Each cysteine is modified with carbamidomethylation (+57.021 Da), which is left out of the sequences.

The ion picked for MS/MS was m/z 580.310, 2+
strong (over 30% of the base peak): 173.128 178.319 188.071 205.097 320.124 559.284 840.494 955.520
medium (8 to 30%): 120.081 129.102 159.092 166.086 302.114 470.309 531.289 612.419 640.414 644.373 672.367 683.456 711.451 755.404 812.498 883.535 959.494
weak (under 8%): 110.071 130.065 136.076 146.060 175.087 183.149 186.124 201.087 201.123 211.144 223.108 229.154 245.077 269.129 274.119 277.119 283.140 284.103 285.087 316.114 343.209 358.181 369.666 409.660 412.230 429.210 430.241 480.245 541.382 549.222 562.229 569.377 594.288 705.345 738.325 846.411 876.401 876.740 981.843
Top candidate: SILRVAAEDW
Certainty: 99%
Alternative assignments: none in contention
Modifications: none
Chemical formula: C52H82N14O16
Cleavage: one end was not made by the enzyme
Stretches of unproven order: S1-I2
Fragment annotation: imm W 159.092, a2 173.128, int AE 201.087, b2 201.123, y1 205.097, int ED 245.077, y2-H2O 302.114, int AED 316.114, y2 320.124, b4 470.309, y8^2+ 480.245, a5 541.382, b5 569.377, a6 612.419, b6 640.414, a7 683.456, b7 711.451, a8 812.498, b8 840.494, y7 846.411, b9 955.520, y8 959.494

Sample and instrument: The sample comes from Homo sapiens. Sample conditions: method: Orbitrap Fusion Lumos, chymotrypsin digest, EThcD. The sample was digested using chymotrypsin. Fragmentation mode: HCD.